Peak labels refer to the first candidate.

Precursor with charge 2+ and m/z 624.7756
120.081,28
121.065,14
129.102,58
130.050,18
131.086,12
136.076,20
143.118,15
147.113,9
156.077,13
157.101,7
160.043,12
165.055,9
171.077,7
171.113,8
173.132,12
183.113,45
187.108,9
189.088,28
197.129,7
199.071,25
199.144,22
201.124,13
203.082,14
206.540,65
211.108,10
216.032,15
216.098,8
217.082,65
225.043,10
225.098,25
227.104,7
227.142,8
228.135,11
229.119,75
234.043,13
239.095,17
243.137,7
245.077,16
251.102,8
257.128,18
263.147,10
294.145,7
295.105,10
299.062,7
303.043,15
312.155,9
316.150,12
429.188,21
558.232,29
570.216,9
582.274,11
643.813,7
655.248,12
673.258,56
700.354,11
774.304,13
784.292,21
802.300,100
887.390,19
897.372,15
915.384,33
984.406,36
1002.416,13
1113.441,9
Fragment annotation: [(802.300, "b(7)"), (229.119, "y(2)-H2O"), (673.258, "b(6)"), (984.406, "b(9)-H2O"), (915.384, "b(8)"), (558.232, "b(5)"), (120.081, "immonium F"), (225.098, "b(2)"), (429.188, "b(4)"), (784.292, "b(7)-H2O"), (887.390, "a(8)"), (897.372, "b(8)-H2O"), (1002.416, "b(9)"), (774.304, "a(7)"), (316.150, "y(3)-H2O"), (655.248, "b(6)-H2O"), (1113.441, "b(10)-H2O")]
Assignment: HSGFEDELSEV (confidence 99%)
Modifications: none
Calculated monoisotopic mass: 1247.5306 Da
Backbone bonds with an ion: 7 of 10
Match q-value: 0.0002
Species: Homo sapiens
Peptide ends: one end was not made by the enzyme
Order not shown by the fragments: H1-S2, G3-F4, E10-V11

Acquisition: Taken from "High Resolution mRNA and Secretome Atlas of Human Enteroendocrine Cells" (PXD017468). Sample: Homo sapiens. Sample details: material: organoid conditioned medium; treatment: forskolin; dose: 10 µM; time: 24 h secretion after 5 days differentiation; extract: 10 kDa filtrate, endogenous peptides. Proteins were proteolysed with trypsin. Mass spectrometer Q Exactive HF, fragmentation HCD.